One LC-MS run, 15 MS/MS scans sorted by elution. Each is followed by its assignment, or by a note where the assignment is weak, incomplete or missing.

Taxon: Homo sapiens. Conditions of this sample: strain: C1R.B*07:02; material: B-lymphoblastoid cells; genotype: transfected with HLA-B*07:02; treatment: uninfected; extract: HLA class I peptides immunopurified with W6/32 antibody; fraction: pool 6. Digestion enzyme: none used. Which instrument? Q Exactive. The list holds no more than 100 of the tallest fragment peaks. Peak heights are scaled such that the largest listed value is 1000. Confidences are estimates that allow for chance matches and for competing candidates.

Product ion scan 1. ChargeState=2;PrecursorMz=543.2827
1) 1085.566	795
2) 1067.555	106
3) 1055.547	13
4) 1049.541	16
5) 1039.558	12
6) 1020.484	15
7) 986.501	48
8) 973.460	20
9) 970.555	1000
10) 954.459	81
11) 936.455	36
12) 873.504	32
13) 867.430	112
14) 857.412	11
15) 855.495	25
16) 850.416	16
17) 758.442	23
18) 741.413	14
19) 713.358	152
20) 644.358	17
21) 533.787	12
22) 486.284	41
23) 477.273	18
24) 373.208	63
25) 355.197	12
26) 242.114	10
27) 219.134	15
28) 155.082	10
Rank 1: SPRKEDPGSL, 90%
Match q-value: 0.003 | Protein: G protein-regulated inducer of neurite outgrowth 1 (GPRIN1, Q7Z2K8) | Species: Homo sapiens
Peaks accounted for: 219.134: y2; 355.197: y4-H2O; 373.208: y4; 713.358: b6; 867.430: b8; 936.455: b9-H2O; 954.459: b9

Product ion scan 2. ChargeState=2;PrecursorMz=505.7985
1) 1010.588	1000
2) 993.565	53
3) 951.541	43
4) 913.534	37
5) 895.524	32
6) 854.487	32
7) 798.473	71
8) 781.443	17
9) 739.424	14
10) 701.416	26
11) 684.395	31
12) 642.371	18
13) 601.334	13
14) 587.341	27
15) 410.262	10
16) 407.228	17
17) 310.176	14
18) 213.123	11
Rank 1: unassigned

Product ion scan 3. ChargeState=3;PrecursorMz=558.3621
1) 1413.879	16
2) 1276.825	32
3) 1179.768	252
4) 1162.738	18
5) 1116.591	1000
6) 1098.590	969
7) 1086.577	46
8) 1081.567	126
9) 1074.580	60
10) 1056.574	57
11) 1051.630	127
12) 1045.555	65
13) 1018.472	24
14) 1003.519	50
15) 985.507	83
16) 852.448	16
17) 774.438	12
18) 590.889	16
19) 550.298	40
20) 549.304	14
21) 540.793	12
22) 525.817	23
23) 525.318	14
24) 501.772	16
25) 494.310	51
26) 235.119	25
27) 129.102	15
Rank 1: KRRKLVAIVDPHIK, 60%
Peaks accounted for: 129.102: y1-H2O; 494.310: y4; 1162.738: b10-NH3; 1179.768: b10; 1276.825: b11; 1413.879: b12

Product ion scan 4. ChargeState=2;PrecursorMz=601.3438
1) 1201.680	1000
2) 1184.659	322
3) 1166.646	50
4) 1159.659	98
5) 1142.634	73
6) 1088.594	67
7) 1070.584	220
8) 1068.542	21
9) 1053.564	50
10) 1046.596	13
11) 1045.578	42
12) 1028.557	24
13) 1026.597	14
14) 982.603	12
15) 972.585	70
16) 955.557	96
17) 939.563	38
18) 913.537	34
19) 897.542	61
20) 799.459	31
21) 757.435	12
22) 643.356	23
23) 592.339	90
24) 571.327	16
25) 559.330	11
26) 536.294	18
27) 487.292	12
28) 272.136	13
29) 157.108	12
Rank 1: RPFLERRDL, 99%
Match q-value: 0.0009 | Protein: Testis-specific Y-encoded-like protein 2 (TSPYL2, Q9H2G4) | Species: Homo sapiens
Peaks accounted for: 559.330: y4; 592.339: precursor-H2O 2+; 643.356: b5; 799.459: b6; 955.557: b7; 1028.557: y8-NH3; 1045.578: y8; 1053.564: b8-NH3; 1070.584: b8; 1201.680: precursor

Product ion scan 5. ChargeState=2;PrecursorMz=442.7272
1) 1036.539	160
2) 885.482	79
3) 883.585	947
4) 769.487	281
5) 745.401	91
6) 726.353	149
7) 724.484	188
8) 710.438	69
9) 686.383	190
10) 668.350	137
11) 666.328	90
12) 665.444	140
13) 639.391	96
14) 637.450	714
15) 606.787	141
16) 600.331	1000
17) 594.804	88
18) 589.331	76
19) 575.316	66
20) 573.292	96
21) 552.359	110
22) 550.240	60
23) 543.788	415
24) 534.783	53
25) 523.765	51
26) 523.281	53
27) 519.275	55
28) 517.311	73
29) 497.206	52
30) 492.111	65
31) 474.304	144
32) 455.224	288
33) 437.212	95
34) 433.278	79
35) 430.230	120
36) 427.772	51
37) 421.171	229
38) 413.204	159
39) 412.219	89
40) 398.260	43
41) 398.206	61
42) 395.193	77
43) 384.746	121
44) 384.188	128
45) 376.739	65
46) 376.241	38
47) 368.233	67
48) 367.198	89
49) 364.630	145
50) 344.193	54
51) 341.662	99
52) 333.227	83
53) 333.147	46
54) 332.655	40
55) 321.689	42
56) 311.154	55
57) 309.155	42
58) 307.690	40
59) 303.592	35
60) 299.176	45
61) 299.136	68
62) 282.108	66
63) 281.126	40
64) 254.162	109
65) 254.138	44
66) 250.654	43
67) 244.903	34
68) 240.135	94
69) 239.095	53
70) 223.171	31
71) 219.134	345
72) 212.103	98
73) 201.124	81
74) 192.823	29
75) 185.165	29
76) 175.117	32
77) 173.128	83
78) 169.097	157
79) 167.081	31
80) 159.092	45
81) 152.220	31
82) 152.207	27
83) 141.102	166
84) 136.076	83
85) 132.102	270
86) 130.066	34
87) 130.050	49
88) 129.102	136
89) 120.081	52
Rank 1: APASQPNSL, 90%
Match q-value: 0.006 | Protein: Arf-GAP domain and FG repeat-containing protein 2 (AGFG2, O95081) | Species: Homo sapiens
Peaks accounted for: 132.102: y1; 141.102: a2; 169.097: b2; 201.124: y2-H2O; 219.134: y2; 240.135: b3; 309.155: b4-H2O; 412.219: y4-H2O; 413.204: y4-NH3; 430.230: y4; 437.212: b5-H2O; 455.224: b5; 666.328: b7

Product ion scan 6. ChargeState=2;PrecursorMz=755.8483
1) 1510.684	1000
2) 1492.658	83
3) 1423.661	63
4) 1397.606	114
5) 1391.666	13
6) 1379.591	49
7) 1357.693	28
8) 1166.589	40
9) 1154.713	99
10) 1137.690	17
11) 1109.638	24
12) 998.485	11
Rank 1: no reliable match

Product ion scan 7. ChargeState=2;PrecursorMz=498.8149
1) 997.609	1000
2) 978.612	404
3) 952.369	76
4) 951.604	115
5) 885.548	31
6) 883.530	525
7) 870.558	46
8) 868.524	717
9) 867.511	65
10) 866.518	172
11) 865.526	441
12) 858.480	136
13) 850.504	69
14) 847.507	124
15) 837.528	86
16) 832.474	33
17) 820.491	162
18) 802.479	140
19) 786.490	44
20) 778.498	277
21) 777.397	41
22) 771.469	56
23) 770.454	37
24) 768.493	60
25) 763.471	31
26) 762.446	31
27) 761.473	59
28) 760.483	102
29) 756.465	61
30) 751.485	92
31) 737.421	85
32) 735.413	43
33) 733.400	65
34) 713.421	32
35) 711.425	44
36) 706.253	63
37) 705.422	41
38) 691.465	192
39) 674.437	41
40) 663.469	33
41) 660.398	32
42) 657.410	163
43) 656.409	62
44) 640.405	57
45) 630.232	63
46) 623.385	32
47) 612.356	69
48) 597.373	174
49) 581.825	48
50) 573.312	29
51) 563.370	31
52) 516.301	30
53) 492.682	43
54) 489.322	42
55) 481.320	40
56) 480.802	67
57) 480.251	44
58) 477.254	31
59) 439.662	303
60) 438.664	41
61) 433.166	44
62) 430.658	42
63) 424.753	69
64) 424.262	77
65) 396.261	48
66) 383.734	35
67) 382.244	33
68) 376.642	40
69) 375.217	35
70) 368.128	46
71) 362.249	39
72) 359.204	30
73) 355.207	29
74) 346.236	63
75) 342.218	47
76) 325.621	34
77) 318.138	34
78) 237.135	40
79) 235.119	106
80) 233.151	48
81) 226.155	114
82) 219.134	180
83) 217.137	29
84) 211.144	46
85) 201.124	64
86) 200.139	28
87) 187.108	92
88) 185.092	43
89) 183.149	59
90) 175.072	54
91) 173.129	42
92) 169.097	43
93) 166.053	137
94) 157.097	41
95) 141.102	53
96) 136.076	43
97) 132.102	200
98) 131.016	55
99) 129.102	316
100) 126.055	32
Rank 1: LPPVRKSSL, 80%; alternatively IPKRPVSSI, 10%
Another sequence also explains some of the peaks.
Peaks accounted for (first sequence): 132.102: y1; 183.149: a2; 201.124: y2-H2O; 211.144: b2; 219.134: y2; 346.236: b6 2+; 424.262: b8-H2O 2+; 424.753: b8-NH3 2+; 563.370: b5; 663.469: a6; 674.437: b6-NH3; 691.465: b6; 760.483: b7-H2O; 761.473: b7-NH3; 778.498: b7; 786.490: y7; 837.528: a8; 847.507: b8-H2O; 865.526: b8; 866.518: y8-NH3; 883.530: y8

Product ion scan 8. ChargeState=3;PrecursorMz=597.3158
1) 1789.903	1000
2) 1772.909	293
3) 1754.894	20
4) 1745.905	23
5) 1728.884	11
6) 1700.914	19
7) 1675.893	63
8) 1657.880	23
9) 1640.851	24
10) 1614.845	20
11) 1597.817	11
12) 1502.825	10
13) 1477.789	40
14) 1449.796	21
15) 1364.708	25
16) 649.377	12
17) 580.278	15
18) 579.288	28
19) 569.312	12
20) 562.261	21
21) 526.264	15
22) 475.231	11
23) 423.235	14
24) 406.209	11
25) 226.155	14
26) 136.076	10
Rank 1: GTERVRYVTRYIYN, 60%
Peaks accounted for: 136.076: immonium Y; 406.209: y6-H2O 2+; 526.264: b5-NH3; 1364.708: b11-NH3; 1477.789: b12-NH3; 1502.825: y11; 1614.845: y12-NH3; 1640.851: b13-NH3; 1657.880: b13

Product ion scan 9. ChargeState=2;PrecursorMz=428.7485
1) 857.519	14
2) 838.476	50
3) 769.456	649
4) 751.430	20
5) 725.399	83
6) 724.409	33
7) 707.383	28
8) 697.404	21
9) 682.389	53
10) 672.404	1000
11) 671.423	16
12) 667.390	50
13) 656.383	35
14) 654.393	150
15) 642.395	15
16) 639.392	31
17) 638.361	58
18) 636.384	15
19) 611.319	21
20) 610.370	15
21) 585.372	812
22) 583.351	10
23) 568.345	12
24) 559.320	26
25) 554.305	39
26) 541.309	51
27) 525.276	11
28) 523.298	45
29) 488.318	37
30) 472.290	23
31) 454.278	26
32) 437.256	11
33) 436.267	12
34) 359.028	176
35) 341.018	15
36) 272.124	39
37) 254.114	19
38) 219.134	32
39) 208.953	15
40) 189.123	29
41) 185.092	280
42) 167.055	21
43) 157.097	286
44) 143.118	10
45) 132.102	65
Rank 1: SPSPRISL, 98%
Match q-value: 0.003 | Protein: SH3KBP1-binding protein 1 (SHKBP1, Q8TBC3) | Species: Homo sapiens
Peaks accounted for: 132.102: y1; 157.097: a2; 185.092: b2; 219.134: y2; 254.114: b3-H2O; 272.124: b3; 454.278: internal-SPRI; 488.318: y4; 525.276: b5; 568.345: y5-NH3; 585.372: y5; 610.370: a6; 638.361: b6; 654.393: y6-H2O; 672.404: y6; 697.404: a7; 707.383: b7-H2O; 725.399: b7; 769.456: y7

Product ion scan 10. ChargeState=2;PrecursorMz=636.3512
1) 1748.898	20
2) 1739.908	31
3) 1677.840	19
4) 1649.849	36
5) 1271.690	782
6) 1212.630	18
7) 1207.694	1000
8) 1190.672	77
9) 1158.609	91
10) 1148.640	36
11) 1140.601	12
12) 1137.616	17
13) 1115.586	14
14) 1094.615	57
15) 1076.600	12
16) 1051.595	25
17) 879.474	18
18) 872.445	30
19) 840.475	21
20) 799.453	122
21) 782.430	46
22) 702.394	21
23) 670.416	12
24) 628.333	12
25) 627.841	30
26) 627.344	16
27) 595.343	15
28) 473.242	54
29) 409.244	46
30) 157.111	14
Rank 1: RPIRFEPPM(+15.99)L, 90%
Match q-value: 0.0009 | Protein: Transmembrane protein 131 (TMEM131, Q92545) | Species: Homo sapiens
Peaks accounted for: 409.244: y4-CH4SO; 473.242: y4; 627.344: precursor-H2O 2+; 627.841: precursor-NH3 2+; 670.416: b5; 782.430: b6-NH3; 799.453: b6; 879.474: b7-NH3; 1051.595: y9-CH4SO; 1076.600: b9-CH4SO; 1115.586: y9; 1140.601: b9; 1271.690: precursor

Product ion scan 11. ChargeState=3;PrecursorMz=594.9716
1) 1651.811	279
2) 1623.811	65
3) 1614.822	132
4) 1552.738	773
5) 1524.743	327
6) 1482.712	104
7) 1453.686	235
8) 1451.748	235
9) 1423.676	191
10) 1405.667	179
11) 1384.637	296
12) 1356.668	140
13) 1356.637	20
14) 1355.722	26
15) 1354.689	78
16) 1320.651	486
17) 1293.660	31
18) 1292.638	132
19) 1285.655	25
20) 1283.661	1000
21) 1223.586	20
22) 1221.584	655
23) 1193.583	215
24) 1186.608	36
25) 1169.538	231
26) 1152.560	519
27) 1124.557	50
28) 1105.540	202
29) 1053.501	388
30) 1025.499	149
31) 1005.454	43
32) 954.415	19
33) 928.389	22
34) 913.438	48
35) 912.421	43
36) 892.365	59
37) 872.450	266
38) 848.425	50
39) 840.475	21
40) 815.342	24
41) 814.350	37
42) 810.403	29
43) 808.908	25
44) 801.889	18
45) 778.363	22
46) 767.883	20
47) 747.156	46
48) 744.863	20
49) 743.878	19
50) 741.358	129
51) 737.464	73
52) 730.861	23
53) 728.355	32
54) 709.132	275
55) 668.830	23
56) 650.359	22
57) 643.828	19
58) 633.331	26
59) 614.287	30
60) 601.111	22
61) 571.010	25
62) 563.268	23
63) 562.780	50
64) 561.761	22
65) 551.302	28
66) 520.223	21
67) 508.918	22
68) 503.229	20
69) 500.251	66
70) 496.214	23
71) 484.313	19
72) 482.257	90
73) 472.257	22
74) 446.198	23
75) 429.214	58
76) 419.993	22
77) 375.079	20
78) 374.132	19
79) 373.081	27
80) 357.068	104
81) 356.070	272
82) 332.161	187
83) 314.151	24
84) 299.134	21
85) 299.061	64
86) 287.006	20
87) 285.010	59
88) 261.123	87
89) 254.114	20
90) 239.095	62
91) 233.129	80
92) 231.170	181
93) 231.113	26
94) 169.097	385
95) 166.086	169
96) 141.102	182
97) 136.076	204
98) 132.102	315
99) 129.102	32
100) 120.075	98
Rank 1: no reliable match

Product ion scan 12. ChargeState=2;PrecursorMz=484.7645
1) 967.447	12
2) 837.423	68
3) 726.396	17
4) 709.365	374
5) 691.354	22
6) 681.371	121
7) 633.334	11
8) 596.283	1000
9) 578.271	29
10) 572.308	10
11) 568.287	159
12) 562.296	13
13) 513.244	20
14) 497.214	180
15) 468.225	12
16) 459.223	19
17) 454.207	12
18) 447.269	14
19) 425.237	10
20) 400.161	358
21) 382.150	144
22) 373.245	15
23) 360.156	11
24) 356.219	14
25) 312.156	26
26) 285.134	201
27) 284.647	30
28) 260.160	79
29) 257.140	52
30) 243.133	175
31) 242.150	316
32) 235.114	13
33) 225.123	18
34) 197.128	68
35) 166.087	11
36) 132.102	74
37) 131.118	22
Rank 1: HFDPVIQL, 95%
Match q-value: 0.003 | Protein: MOB kinase activator 1B (MOB1B, Q7L9L4) | Species: Homo sapiens
Peaks accounted for: 132.102: y1; 197.128: internal-PV; 242.150: y2-H2O; 243.133: y2-NH3; 257.140: a2; 260.160: y2; 285.134: b2; 312.156: internal-DPV; 356.219: y3-NH3; 360.156: internal-FDP; 373.245: y3; 382.150: b3-H2O; 400.161: b3; 425.237: internal-DPVI; 459.223: internal-FDPV; 497.214: b4; 568.287: a5; 578.271: b5-H2O; 596.283: b5; 681.371: a6; 691.354: b6-H2O; 709.365: b6; 837.423: b7

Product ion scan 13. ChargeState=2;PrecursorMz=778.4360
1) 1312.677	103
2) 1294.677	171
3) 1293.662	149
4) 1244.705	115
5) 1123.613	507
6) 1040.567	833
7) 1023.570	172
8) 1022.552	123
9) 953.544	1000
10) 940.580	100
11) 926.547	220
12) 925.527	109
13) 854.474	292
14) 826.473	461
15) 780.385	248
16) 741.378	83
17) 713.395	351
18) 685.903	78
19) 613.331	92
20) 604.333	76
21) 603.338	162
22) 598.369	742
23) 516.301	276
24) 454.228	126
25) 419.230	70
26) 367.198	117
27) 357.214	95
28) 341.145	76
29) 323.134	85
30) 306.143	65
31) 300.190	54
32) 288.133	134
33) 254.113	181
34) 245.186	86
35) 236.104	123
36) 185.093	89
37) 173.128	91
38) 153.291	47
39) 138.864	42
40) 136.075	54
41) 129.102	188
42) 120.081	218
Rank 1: APRDTTVLVSPSSIL, 90%
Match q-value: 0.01 | Protein: Vascular cell adhesion protein 1 (VCAM1, P19320) | Species: Homo sapiens
Peaks accounted for: 245.186: y2; 300.190: internal-LVS; 419.230: b8-NH3 2+; 516.301: y5; 603.338: y6; 713.395: a7; 741.378: b7; 854.474: b8; 953.544: b9; 1022.552: b10-H2O; 1040.567: b10; 1293.662: b13-H2O; 1294.677: b13-NH3

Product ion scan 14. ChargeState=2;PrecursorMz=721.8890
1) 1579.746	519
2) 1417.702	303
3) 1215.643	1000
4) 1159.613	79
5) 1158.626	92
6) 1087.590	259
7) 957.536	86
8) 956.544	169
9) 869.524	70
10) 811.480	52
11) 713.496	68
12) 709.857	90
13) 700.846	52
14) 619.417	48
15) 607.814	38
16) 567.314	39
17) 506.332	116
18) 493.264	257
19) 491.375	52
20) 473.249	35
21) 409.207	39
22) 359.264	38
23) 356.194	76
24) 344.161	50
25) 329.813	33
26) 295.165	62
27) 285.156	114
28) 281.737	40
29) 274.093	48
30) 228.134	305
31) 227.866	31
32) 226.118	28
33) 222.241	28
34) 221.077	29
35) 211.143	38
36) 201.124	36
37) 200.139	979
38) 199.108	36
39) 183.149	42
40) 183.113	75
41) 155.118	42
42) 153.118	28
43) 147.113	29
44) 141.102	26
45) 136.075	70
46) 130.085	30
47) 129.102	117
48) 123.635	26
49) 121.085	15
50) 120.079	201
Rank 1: NIGAMSSYLFIVK, 99%
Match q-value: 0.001 | Protein: Sodium-coupled neutral amino acid symporter 2 (SLC38A2, Q96QD8) | Species: Homo sapiens
Peaks accounted for: 120.079: immonium F; 129.102: y1-H2O; 130.085: y1-NH3; 136.075: immonium Y; 147.113: y1; 200.139: a2; 228.134: b2; 285.156: b3; 356.194: b4; 359.264: y3; 506.332: y4; 619.417: y5; 956.544: y8; 1087.590: y9; 1158.626: y10; 1215.643: y11

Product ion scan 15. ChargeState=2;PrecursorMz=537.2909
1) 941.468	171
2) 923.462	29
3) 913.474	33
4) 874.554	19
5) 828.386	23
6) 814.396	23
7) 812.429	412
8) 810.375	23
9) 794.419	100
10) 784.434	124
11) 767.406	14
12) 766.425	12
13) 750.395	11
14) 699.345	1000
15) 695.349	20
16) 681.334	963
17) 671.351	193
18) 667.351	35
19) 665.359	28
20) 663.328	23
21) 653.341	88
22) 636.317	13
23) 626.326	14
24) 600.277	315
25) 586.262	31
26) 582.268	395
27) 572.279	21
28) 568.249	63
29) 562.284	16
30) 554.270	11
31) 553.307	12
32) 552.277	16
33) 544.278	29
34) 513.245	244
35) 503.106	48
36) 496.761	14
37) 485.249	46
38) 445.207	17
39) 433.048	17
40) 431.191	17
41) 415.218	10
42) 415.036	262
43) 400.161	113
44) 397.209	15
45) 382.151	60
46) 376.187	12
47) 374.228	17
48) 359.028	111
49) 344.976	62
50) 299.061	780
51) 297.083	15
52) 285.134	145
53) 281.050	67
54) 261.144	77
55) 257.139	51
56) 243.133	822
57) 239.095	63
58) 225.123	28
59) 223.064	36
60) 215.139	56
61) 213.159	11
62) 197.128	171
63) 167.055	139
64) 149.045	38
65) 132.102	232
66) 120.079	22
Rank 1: not identified